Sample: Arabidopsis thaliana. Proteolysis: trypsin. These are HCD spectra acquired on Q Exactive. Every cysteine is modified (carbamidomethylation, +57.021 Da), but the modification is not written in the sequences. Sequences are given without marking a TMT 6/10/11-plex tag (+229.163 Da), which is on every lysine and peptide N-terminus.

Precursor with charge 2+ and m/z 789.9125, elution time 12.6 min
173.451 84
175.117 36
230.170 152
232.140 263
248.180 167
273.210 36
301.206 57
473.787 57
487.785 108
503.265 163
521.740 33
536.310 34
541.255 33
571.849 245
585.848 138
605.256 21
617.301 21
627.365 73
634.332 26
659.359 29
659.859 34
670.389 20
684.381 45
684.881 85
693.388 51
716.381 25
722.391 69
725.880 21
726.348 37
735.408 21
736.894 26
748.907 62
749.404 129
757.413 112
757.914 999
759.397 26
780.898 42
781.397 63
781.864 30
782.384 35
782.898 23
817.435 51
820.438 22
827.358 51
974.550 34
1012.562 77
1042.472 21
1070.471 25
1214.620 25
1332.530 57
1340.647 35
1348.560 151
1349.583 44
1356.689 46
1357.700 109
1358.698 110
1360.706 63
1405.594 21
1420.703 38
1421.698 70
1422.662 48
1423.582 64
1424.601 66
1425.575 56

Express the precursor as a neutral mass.
Result 1577.810 Da; calc: (m/z − 1.00728) × 2.

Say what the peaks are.
605.256 y5; 301.206 b1; 503.265 b3; 617.301 b4; 974.550 b5; 487.785 b5^2; 536.310 b6^2; 585.848 b7^2; 659.359 b8^2; 716.381 b9^2; 541.255 y5-CH4SO; 1012.562 y7-CH4SO; 1214.620 y9-CH4SO; 273.210 a1; 757.914 precursor-CH4SO^2; 780.898 precursor-H2O^2; 781.397 precursor-NH3^2; 230.170 tag ion; 659.859 b8^2+i

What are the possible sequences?
ASDNKPVM[+15.9949]NE
Probability: 0.99